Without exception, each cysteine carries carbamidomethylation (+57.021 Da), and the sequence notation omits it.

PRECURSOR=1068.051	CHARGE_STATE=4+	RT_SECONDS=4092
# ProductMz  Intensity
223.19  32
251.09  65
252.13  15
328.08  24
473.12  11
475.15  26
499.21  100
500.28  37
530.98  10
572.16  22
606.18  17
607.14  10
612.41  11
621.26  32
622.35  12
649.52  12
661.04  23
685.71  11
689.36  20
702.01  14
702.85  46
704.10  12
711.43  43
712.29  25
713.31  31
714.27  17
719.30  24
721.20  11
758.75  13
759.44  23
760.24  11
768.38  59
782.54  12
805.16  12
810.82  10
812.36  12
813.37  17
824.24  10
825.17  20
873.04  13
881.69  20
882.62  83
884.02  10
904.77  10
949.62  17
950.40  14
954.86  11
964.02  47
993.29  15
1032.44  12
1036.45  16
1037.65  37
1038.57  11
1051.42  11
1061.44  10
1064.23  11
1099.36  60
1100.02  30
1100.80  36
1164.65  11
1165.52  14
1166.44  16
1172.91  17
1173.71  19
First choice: HLTLRPPGSTPYTLLDYFPDDFMIVVDESHVTIPQVR (confidence 0.99)
Modifications: none | Monoisotopic mass: 4268.1616 Da | Explained intensity: 41% | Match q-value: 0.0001 | Protein match: UvrABC system protein B (uvrB, P37954) | Protein positions: 312-348 | Order not shown by the fragments: H1-L2, T3-R5, P6-T10, P11-Y12, L15-Y17, P19-D27, P34-R37
Peak assignments: 499.21 [y4], 251.09 [b2], 1099.36 [y19++], 768.38 [b14++], 711.43 [b13++], 500.28 [y4 13C], 621.26 [b5], 223.19 [a2], 713.31 [y6], 661.04 [b12++], 714.27 [y6 13C], 949.62 [y8], 1172.91 [y20++], 1036.45 [y9], 1165.52 [y10], 622.35 [b5 13C], 812.36 [y7], 612.41 [y5], 530.98 [b10++]

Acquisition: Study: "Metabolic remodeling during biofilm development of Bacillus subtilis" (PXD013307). Sample source (organism): Bacillus subtilis subsp. subtilis NCIB 3610 = ATCC 6051 = DSM 10. Experimental condition: strain: NCIB 3610; material: pellicle biofilm cells; time: 28 h. Digestion: trypsin. The fragments were produced by HCD. Fragment m/z values are accurate only to about 0.5.